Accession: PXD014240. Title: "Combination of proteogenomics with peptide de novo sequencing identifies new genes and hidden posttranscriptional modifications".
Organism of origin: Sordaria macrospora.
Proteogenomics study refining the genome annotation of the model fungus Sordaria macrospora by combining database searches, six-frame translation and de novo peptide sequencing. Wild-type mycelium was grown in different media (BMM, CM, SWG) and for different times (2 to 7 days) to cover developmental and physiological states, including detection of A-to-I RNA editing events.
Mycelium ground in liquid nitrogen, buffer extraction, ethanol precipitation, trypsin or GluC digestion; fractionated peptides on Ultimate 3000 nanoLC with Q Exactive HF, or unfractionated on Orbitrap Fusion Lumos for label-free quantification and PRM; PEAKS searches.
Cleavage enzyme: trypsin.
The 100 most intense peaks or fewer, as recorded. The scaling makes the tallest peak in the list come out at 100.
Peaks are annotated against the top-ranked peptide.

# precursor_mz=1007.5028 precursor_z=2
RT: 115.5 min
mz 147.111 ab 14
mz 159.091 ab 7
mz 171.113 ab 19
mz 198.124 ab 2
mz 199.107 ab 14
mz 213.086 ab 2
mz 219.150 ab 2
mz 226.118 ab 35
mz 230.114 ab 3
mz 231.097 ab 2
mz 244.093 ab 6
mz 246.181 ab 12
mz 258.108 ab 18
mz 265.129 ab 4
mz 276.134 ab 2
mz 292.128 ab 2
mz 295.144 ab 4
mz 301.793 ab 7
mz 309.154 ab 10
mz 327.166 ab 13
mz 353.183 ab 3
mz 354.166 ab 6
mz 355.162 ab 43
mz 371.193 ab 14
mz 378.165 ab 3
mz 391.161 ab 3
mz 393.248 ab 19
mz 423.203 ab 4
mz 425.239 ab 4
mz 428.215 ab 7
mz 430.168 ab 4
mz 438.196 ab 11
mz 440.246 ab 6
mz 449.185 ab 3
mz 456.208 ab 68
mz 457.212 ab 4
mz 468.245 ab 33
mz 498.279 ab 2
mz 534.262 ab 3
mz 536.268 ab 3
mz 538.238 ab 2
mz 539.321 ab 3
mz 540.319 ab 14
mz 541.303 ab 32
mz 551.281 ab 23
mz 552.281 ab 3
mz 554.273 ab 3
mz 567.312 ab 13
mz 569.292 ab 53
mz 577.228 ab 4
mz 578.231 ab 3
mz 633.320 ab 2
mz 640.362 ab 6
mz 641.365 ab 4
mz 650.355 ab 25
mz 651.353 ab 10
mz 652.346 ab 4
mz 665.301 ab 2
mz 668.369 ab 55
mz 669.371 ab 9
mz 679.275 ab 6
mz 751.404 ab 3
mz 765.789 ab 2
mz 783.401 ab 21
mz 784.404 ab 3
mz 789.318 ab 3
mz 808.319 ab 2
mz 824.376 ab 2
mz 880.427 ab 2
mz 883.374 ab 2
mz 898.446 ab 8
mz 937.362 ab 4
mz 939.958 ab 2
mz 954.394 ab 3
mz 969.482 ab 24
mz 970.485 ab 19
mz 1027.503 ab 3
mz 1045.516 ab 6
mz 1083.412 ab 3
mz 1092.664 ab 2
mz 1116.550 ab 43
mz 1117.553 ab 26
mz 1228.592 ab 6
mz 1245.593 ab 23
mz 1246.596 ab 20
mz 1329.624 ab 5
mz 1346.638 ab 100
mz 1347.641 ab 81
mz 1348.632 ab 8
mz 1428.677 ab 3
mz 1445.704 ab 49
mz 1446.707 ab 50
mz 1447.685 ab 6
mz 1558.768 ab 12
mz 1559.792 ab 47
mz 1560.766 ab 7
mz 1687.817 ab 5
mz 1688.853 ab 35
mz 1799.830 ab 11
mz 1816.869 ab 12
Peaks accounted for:
y(1) +K	147.11
y(2) +V	246.18
y(3) +F	393.25
y(4) +F	540.32
y(6) +DQ	783.40
y(7) +W	969.48
y(8) +F	1116.55
y(9) +E	1245.59
y(11) +VT	1445.70
y(13) +EL	1687.82
b(2) +TP	199.11
b(3) +Q	327.17
b(4) +E	456.21
b(5) +L	569.29
b(6) +V	668.37
b(8) +TE	898.45
b(9) +F	1045.52
b(11) +WD	1346.64
y(10)-NH3^2	665.30
y(11)-NH3	1428.68
b(3)-H2O	309.15
b(4)-H2O	438.20
b(5)-H2O	551.28
b(6)-H2O	650.36
b(7)-H2O	751.40
b(8)-H2O	880.43
b(9)-H2O	1027.50
a(2)	171.11
a(4)	428.22
a(6)	640.36
internal-PQ-CO	198.12
internal-TE-H2O	213.09
internal-PQ	226.12
internal-QE-CO	230.11
internal-TE	231.10
internal-DQ	244.09
internal-QE	258.11
internal-QF	276.13
internal-FF	295.14
internal-QEL-H2O	353.18
internal-PQE	355.16
internal-QEL	371.19
internal-TEF	378.17
internal-DQF	391.16
internal-QFF	423.20
internal-FWD	449.19
internal-PQEL	468.25
internal-PQELV	567.31
immonium W	159.09
b(4)+i	457.21
b(5)-H2O+i	552.28
a(6)+i	641.37
b(6)-H2O+i	651.35
b(6)+i	669.37
y(6)+i	784.40
y(7)+i	970.49
y(8)+i	1117.55
y(9)+i	1246.60
b(11)+i	1347.64
y(11)+i	1446.71
Proposed peptide: TPQELVTEFWDQFFVK
Reliability: 0.99
Calculated monoisotopic mass: 2012.9884 Da
Precursor error: +1.3 ppm
Intensity explained: 80%
Neutral mass: 2012.991 Da
Order not shown by the fragments: T1-P2